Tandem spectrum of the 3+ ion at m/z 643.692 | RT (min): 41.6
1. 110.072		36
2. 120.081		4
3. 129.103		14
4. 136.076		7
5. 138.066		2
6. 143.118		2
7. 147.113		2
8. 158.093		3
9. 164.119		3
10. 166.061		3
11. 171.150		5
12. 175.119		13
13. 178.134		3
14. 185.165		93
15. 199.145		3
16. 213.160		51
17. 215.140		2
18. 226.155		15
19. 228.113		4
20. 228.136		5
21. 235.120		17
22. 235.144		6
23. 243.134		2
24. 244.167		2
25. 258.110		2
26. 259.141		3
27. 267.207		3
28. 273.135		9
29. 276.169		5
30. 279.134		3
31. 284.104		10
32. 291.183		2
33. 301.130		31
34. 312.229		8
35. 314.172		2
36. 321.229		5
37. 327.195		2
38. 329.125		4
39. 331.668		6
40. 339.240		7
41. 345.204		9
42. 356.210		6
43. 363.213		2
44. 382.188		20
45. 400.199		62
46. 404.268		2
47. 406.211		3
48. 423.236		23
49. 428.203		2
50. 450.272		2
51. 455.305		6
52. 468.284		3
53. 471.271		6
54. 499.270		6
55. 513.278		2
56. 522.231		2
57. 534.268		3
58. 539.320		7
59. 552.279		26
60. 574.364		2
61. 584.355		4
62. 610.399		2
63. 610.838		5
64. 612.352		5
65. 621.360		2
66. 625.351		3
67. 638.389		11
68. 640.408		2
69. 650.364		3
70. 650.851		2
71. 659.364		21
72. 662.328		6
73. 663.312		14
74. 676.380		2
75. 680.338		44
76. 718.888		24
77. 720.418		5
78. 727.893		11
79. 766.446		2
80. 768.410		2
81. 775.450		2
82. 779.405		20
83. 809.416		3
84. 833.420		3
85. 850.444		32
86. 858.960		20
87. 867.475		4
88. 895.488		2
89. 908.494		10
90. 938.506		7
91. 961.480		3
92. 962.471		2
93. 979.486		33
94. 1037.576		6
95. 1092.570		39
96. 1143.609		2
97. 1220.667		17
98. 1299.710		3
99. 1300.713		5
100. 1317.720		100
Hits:
- IVVYHPKIEAVQEFTR - 99%
Molecular formula: C90H141N23O24
Calculated monoisotopic mass: 1928.0520 Da
Explained intensity: 83%
Precursor neutral mass: 1928.054 Da
Peak identities: 175.119 -> y1, 276.169 -> y2, 423.236 -> y3, 552.279 -> y4, 680.338 -> y5, 779.405 -> y6, 850.444 -> y7, 979.486 -> y8, 1092.570 -> y9, 1220.667 -> y10, 610.838 -> y10(2+), 1317.720 -> y11, 659.364 -> y11(2+), 727.893 -> y12(2+), 858.960 -> y14(2+), 908.494 -> y15(2+), 213.160 -> b2, 312.229 -> b3, 612.352 -> b5, 158.093 -> y1-17, 259.141 -> y2-17, 406.211 -> y3-17, 534.268 -> y4-18, 662.328 -> y5-18, 663.312 -> y5-17, 331.668 -> y5-18(2+), 833.420 -> y7-17, 961.480 -> y8-18, 1299.710 -> y11-18, 650.364 -> y11-18(2+), 650.851 -> y11-17(2+), 718.888 -> y12-18(2+), 185.165 -> a2, 584.355 -> a5, 171.150 -> internal VV-28, 199.145 -> internal VV, 215.140 -> internal IE-28, 226.155 -> internal PK, 228.136 -> internal VQ, 235.120 -> internal HP, 243.134 -> internal IE, 258.110 -> internal QE, 273.135 -> internal YH-28, 301.130 -> internal YH, 314.172 -> internal IEA, 339.240 -> internal PKI, 363.213 -> internal HPK, 400.199 -> internal VYH, 468.284 -> internal PKIE, 499.270 -> internal VVYH, 539.320 -> internal PKIEA, 638.389 -> internal PKIEAV, 110.072 -> H immonium, 120.081 -> F immonium, 136.076 -> Y immonium

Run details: Sample from Homo sapiens. The protease here was trypsin. Fragmentation was done with HCD.